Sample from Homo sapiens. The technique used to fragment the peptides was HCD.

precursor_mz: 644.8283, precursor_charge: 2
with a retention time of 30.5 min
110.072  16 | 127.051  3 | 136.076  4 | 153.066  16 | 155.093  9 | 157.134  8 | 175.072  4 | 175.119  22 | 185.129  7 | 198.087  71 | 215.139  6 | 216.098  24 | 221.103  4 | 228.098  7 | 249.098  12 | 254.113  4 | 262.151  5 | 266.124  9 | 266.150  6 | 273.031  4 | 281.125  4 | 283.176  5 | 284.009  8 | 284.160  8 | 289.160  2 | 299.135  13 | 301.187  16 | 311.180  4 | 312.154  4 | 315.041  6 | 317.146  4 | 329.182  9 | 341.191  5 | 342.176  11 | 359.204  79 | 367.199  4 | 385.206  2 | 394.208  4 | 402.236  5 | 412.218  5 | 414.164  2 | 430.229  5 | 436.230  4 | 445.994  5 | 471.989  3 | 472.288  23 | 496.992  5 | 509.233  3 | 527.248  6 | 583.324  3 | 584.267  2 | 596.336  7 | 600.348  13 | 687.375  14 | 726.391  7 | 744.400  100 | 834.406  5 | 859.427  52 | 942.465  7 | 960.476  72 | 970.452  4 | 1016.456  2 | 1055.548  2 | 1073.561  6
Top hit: GSALTDGSQLPSR
ID confidence: 99%
PTMs: none | Formula: C52H89N17O21 | Precursor error: +0.1 ppm | Source protein: NEDD4-like E3 ubiquitin-protein ligase WWP2 (WWP2, O00308) | Stretches of unproven order: G1-A3
Fragment annotation:
110.072  16 (unassigned) | 127.051  3 (b2-H2O) | 136.076  4 (unassigned) | 153.066  16 (unassigned) | 155.093  9 (unassigned) | 157.134  8 (internal AL-CO) | 175.072  4 (unassigned) | 175.119  22 (y1) | 185.129  7 (internal AL) | 198.087  71 (b3-H2O) | 215.139  6 (internal LT) | 216.098  24 (b3) | 221.103  4 (unassigned) | 228.098  7 (unassigned) | 249.098  12 (unassigned) | 254.113  4 (unassigned) | 262.151  5 (y2) | 266.124  9 (unassigned) | 266.150  6 (unassigned) | 273.031  4 (unassigned) | 281.125  4 (unassigned) | 283.176  5 (unassigned) | 284.009  8 (unassigned) | 284.160  8 (unassigned) | 289.160  2 (unassigned) | 299.135  13 (unassigned) | 301.187  16 (a4) | 311.180  4 (unassigned) | 312.154  4 (unassigned) | 315.041  6 (unassigned) | 317.146  4 (unassigned) | 329.182  9 (b4) | 341.191  5 (y3-H2O) | 342.176  11 (y3-NH3) | 359.204  79 (y3) | 367.199  4 (unassigned) | 385.206  2 (unassigned) | 394.208  4 (unassigned) | 402.236  5 (a5) | 412.218  5 (b5-H2O) | 414.164  2 (unassigned) | 430.229  5 (b5) | 436.230  4 (unassigned) | 445.994  5 (unassigned) | 471.989  3 (unassigned) | 472.288  23 (y4) | 496.992  5 (unassigned) | 509.233  3 (unassigned) | 527.248  6 (b6-H2O) | 583.324  3 (y5-NH3) | 584.267  2 (b7-H2O) | 596.336  7 (unassigned) | 600.348  13 (y5) | 687.375  14 (y6) | 726.391  7 (y7-H2O) | 744.400  100 (y7) | 834.406  5 (unassigned) | 859.427  52 (y8) | 942.465  7 (y9-H2O) | 960.476  72 (y9) | 970.452  4 (unassigned) | 1016.456  2 (unassigned) | 1055.548  2 (y10-H2O) | 1073.561  6 (y10)